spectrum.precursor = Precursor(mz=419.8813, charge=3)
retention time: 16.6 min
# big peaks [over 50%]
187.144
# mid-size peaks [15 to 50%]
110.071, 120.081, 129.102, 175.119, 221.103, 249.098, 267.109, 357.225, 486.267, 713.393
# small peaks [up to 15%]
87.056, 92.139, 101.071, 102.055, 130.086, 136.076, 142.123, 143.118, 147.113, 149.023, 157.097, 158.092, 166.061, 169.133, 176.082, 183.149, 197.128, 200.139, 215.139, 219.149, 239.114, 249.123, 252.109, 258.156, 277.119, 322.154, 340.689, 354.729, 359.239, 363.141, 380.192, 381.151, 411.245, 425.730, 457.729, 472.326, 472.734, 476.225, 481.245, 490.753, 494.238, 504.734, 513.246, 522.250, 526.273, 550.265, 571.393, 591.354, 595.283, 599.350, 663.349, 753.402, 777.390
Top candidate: TLEHNLEVM[Oxidation]R
Estimated confidence: very strong
Modifications: oxidation on M9 | Monoisotopic mass: 1256.6183 Da | Precursor error: +3.0 ppm | Intensity explained: 54% | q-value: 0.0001 | Protein match: Dihydropteroate synthase (Cthe_2581, A3DIK2) | Protein positions: 311-320
Peaks accounted for: 187.144 a2, 110.071 immonium H, 175.119 y1, 713.393 y6-CH4SO, 357.225 y3-CH4SO, 486.267 y4-CH4SO, 102.055 immonium E, 215.139 b2, 550.265 y4, 457.729 y7++, 777.390 y6, 481.245 b4, 322.154 y2, 599.350 y5-CH4SO, 381.151 int. EHN, 363.141 int. EHN-H2O, 258.156 y2-CH4SO, 197.128 b2-H2O, 425.730 y7-CH4SO++, 595.283 b5, 663.349 y5, 513.246 y8-H2O++, 87.056 immonium N, 494.238 int. LEHN, 158.092 y1-NH3, 380.192 y6-H2O++, 522.250 y8++

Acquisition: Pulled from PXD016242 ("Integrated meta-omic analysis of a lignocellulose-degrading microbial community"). The enzyme used for digestion was trypsin. Recorded with HCD fragmentation (instrument: Q Exactive).